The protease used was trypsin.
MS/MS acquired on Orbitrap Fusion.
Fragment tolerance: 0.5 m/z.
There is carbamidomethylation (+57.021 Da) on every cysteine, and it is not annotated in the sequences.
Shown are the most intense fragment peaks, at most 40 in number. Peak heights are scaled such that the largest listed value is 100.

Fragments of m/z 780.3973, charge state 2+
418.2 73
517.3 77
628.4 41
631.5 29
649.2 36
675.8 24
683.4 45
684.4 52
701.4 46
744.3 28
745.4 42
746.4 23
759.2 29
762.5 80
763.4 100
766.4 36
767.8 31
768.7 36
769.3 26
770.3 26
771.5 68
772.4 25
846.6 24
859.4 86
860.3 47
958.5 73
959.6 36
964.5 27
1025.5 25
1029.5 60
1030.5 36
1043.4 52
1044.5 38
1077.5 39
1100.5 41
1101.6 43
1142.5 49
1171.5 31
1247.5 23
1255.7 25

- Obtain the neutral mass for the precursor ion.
  1558.780 Da = 2 × (m/z − 1.00728).

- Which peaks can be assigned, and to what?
  - y3, 418.2
- y4, 517.3
- b8-H2O, 683.4
- b8, 701.4
- y6, 745.4
- y6 M+1, 746.4
- precursor-H2O(2+), 771.5
- y7, 859.4
- y7 M+1, 860.3
- y8, 958.5
- y8 M+1, 959.6
- b11-H2O, 1025.5
- y9, 1029.5
- y9 M+1, 1030.5
- b11, 1043.4
- b11 M+1, 1044.5
- y10, 1100.5
- b12, 1142.5
- y11, 1171.5

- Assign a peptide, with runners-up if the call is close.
  GMSLAAAVNEVVENR (0.99)

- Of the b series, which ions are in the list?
  b8, b11 and b12.

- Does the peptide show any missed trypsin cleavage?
  None were missed.